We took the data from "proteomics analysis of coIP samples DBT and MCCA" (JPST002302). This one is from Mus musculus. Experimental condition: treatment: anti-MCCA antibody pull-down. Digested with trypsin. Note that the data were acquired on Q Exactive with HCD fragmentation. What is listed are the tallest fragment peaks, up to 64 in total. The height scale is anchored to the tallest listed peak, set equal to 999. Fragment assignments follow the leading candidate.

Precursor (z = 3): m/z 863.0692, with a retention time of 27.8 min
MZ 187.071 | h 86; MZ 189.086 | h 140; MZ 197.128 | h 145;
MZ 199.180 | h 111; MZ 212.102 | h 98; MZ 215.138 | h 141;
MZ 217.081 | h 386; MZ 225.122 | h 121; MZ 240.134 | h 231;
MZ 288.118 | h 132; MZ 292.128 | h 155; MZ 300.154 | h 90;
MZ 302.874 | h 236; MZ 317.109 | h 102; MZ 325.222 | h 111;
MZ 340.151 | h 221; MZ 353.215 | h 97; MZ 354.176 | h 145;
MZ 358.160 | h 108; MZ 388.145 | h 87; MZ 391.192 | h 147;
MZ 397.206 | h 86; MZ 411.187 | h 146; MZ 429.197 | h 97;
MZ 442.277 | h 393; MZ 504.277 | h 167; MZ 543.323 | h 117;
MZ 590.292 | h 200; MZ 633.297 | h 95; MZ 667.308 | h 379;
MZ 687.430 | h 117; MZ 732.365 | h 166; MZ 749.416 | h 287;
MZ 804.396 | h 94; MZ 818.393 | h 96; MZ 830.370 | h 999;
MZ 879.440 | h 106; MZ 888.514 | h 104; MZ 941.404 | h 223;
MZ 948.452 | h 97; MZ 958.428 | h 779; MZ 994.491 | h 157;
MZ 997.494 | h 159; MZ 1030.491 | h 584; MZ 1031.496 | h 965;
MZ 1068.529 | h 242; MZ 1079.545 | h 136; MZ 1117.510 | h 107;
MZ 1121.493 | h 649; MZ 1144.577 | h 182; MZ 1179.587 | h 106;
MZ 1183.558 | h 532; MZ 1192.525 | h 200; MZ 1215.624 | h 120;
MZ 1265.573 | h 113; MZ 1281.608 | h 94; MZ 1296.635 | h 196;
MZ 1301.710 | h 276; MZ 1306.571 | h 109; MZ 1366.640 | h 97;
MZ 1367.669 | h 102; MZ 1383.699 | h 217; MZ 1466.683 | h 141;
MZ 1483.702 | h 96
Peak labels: 391.192: y3, 504.277: y4, 667.308: y5, 830.370: y6, 958.428: y7, 1121.493: y8, 1192.525: y9, 1306.571: y10, 217.081: b2, 288.118: b3, 732.365: b7, 879.440: b8, 1079.545: b10, 1281.608: b12, 1466.683: b14, 941.404: y7-NH3, 948.452: b9-H2O, 189.086: a2, 317.109: internal-SDN, 388.145: internal-SDNA
Leading candidate: SEAPPHIFSISDNAYQYM(diox)LTDR
Match confidence: very likely, 90%
Also possible: none found
Chemical formula: C113H167N29O39S; Precursor error: +6.2 ppm; Share of listed intensity explained: 39%; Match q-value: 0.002; Precursor neutral mass: 2586.186 Da; Stretches of unproven order: S1-E2, P4-I7, S9-I10, S11-D12, T20-R22